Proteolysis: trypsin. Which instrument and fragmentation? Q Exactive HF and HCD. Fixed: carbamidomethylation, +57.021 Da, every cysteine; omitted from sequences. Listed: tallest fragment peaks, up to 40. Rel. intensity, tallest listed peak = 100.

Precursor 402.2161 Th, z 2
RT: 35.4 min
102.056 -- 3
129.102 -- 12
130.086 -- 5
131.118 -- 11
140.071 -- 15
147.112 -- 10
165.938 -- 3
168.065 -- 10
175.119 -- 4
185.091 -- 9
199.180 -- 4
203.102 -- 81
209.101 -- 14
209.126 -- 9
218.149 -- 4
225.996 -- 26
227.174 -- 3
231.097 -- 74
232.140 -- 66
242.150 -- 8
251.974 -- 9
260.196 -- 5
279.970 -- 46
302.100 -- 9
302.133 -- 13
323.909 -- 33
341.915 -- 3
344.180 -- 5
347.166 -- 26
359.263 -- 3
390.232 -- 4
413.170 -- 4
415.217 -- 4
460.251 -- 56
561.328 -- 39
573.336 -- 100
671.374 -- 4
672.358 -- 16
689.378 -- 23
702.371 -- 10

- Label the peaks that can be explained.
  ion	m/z
E immonium	102.056
y(1)+	175.119
internal-II-CO	199.180
a(2)+	203.102
internal-II	227.174
b(2)+	231.097
y(2)+	232.140
b(3)+	344.180
y(3)+	347.166
y(4)+	460.251
y(5)+	573.336
y(6)+	702.371

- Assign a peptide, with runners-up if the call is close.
  TEIIDGR [almost certain, 99%]